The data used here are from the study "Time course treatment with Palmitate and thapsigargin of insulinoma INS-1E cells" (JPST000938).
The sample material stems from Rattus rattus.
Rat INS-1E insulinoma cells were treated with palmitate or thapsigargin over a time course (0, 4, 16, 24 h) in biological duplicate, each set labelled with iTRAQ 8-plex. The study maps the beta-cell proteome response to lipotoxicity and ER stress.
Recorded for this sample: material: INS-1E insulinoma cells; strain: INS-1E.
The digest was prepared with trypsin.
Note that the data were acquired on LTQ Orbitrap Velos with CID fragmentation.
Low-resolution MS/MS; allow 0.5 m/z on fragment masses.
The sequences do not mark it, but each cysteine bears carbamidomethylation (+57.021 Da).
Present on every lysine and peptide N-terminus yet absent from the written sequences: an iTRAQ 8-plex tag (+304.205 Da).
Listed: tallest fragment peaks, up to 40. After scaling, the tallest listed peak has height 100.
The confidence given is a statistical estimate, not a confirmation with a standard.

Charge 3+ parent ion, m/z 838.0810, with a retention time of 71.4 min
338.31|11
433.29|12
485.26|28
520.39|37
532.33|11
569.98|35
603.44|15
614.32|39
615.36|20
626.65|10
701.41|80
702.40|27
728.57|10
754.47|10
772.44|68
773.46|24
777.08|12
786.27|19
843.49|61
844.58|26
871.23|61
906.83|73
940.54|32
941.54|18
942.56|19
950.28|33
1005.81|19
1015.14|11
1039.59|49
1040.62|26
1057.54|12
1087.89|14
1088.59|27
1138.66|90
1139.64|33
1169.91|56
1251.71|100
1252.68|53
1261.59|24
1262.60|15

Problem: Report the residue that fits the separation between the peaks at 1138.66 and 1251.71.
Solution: The difference is 113.05, which corresponds to leucine or isoleucine (L/I), residue mass 113.08.

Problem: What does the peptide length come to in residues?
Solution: Its length is 20 residues.

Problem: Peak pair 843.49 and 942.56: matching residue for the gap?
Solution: Delta = 99.07; match: valine (V) (residue mass 99.07).

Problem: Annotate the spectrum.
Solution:
| m/z | ion |
|---|---|
| 338.31 | y2 |
| 485.26 | y3 |
| 614.32 | y4 |
| 701.41 | y5 |
| 772.44 | y6 |
| 843.49 | y7 |
| 942.56 | y8 |
| 1057.54 | y9 |
| 1261.59 | y11 |
| 433.29 | b2 |
| 940.54 | b6 |
| 1039.59 | b7 |
| 1138.66 | b8 |
| 569.98 | b8^2+ |
| 1251.71 | b9 |
| 786.27 | b12^2+ |
| 871.23 | b14^2+ |
| 906.83 | b15^2+ |
| 950.28 | b16^2+ |
| 1087.89 | b18^2+ |
| 1169.91 | b19^2+ |
| 754.47 | y6-H2O |
| 777.08 | b12-H2O^2+ |
| 1005.81 | b17-H2O^2+ |
| 728.57 | b11^2+ or y13-H2O^2+ |
| 615.36 | y4 isotope |
| 702.40 | y5 isotope |
| 773.46 | y6 isotope |
| 844.58 | y7 isotope |
| 941.54 | b6 isotope |
| 1139.64 | b8 isotope |
| 1252.68 | b9 isotope |
| 1262.60 | y11 isotope |

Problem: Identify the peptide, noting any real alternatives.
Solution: AGYTDQVVIGM(ox)DVAASEFYR [confident, 99%]